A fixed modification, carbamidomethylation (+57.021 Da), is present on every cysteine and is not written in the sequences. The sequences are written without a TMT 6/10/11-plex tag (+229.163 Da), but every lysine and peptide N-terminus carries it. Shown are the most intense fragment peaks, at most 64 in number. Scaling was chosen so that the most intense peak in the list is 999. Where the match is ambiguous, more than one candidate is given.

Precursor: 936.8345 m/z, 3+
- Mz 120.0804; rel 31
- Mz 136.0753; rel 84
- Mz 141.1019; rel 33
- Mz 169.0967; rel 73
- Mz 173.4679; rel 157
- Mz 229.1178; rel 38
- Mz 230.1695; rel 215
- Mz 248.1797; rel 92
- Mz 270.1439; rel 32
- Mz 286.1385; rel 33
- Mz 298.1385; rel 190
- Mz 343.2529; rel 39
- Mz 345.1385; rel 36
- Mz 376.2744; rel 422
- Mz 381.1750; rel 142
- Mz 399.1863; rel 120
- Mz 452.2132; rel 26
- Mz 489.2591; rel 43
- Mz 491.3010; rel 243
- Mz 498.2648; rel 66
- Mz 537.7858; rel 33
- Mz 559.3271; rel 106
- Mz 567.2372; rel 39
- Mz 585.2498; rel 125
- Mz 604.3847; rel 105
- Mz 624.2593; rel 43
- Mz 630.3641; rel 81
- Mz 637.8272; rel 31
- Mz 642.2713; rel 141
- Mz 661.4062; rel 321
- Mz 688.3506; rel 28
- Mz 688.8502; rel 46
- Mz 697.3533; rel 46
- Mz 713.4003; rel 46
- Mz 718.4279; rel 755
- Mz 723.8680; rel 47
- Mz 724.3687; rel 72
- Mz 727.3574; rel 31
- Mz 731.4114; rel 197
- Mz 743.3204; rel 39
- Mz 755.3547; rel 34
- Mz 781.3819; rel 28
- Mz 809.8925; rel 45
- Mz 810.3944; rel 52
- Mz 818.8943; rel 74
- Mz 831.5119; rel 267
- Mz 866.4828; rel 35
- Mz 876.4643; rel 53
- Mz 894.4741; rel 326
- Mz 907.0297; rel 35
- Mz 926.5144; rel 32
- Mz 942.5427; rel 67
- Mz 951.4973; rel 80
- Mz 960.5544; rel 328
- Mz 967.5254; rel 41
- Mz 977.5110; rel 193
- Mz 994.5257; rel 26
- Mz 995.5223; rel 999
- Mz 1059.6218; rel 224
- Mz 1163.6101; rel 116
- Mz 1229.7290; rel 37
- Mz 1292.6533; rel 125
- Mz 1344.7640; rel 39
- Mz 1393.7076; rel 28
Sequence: ITDATYTPAETADGLVEIGGLDK
Probability: 0.99
Other candidates: -
Elemental formula: C118[13C]8H204N26[15N]2O43
Theoretical neutral mass: 2807.4846 Da
Share of listed intensity explained: 80%
Bonds covered: 19 of 22
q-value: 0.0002
Protein: Large ribosomal subunit protein mL50 (CTHT_0044990, G0S991)
Position in protein: 117-139
Order not shown by the fragments: T2-D3, P8-A9, G14-L15
Peak labels:
* 136.0753 = immonium Y
* 141.1019 = internal-PA-CO
* 169.0967 = internal-PA
* 229.1178 = internal-VE
* 230.1695 = tag ion
* 270.1439 = internal-TPA
* 286.1385 = internal-DGL
* 298.1385 = internal-PAE
* 343.2529 = b1
* 345.1385 = internal-TADG
* 376.2744 = y1
* 399.1863 = internal-TPAE
* 491.3010 = y2
* 559.3271 = b3
* 585.2498 = internal-PAETAD
* 604.3847 = y3
* 630.3641 = b4
* 661.4062 = y4
* 713.4003 = b5-H2O
* 718.4279 = y5
* 731.4114 = b5
* 831.5119 = y6
* 866.4828 = a6
* 876.4643 = b6-H2O
* 894.4741 = b6
* 942.5427 = y7-H2O
* 960.5544 = y7
* 967.5254 = a7
* 977.5110 = b7-H2O
* 995.5223 = b7
* 1059.6218 = y8
* 1163.6101 = b9
* 1229.7290 = y10
* 1292.6533 = b10
* 1344.7640 = y11
* 1393.7076 = b11

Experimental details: Source organism: Thermochaetoides thermophila. The sample: strain: CGMCC 3.17990; material: mycelium; medium: CCM medium; time: 3 days growth; temperature: 30, 50 and 55 °C mixed in one TMT set; fraction: 10. Proteins were cut into peptides with trypsin. Instrument and fragmentation method: Q Exactive Plus, HCD.